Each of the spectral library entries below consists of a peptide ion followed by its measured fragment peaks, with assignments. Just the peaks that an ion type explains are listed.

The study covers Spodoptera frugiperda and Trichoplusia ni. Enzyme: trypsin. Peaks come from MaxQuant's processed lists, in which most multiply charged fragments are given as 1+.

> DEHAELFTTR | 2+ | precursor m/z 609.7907
110.0715	100	immonium H
158.0923	5	y1-NH3
175.1190	23	y1
181.1084	10	internal HA-CO
209.1033	21	internal HA
217.0818	8	a2
249.0982	12	internal EH-H2O
259.1401	6	y2-NH3
267.1084	11	internal EH
320.1350	8	internal EHA-H2O
338.1454	8	internal EHA
364.1263	20	b3-H2O
377.2134	7	y3
382.1353	37	b3
453.1725	9	b4
524.2824	16	y4
582.2133	8	b5
637.3660	30	y5
748.3958	7	y6-H2O
766.4080	55	y6
837.4450	96	y7
974.5046	51	y8
1218.5714	7	prec
Reliability: firm

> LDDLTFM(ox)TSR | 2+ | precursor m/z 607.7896
120.0810	16	immonium F
175.1191	19	y1
201.1233	60	a2
215.1389	6	internal LT
229.1182	52	b2
231.0610	6	internal DD
245.1244	5	y2-NH3
262.1511	11	y2
312.1556	6	internal DLT-H2O
326.1348	6	b3-H2O
330.1654	6	internal DLT
344.1451	93	b3
346.1742	9	y3-NH3
363.1987	16	y3
371.1679	6	y6-NH3++
446.2379	15	y4-CH4SO
510.2353	14	y4
593.3037	56	y5-CH4SO
657.3019	37	y5
694.3512	100	y6-CH4SO
758.3488	49	y6
807.4358	35	y7-CH4SO
871.4337	11	y7
922.4620	57	y8-CH4SO
986.4590	17	y8
1037.4890	42	y9-CH4SO
1101.4871	14	y9
Reliability: firm

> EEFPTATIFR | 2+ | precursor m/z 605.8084
120.0810	73	immonium F
171.1128	12	internal PT-CO
175.1190	15	y1
181.0971	6	internal PT-H2O
199.1077	13	internal PT
217.1335	4	internal FP-CO
231.0973	34	a2
241.0818	22	b2-H2O
245.1284	3	internal FP
252.1343	5	internal PTA-H2O
259.0923	39	b2
270.1447	3	internal PTA
305.1606	6	y2-NH3
322.1870	6	y2
371.1920	5	internal PTAT
435.2717	6	y3
536.3192	16	y4
690.3921	6	y6-H2O
708.4033	38	y6
787.4460	8	y7-H2O
788.4354	4	y7-NH3
805.4562	100	y7
952.5242	9	y8
Reliability: firm

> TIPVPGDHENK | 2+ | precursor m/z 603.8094
110.0714	11	immonium H
129.1022	19	y1-H2O
130.0863	6	y1-NH3
147.1126	9	y1
187.1439	64	a2
197.1282	27	b2-H2O
215.1387	14	b2
253.0928	5	internal DH
261.1550	5	y2
389.6748	4	y7-H2O++
407.1669	7	internal PGDH
527.2571	10	y4
536.2088	12	internal PGDHE
699.3041	4	y6
778.3464	7	y7-H2O
779.3351	7	y7-NH3
796.3567	100	y7
992.4776	10	y9
Reliability: firm

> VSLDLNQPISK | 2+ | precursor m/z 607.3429
129.1024	18	y1-H2O
130.0864	12	y1-NH3
147.1128	20	y1
159.1129	39	a2
169.0972	8	b2-H2O
173.1286	36	internal SL-CO
187.1078	38	b2
201.1234	27	internal SL
216.1342	9	y2-H2O
229.1180	16	internal LD
234.1448	42	y2
243.1089	15	internal NQ
282.1812	11	b3-H2O
298.1762	10	internal PIS
316.1513	26	internal SLD
444.2820	100	y4
471.2204	8	internal DLNQ
554.3307	8	y5-H2O
555.3149	18	y5-NH3
686.3828	27	y6
799.4669	29	y7
914.4935	47	y8
1027.5781	15	y9
1114.6102	17	y10
Reliability: firm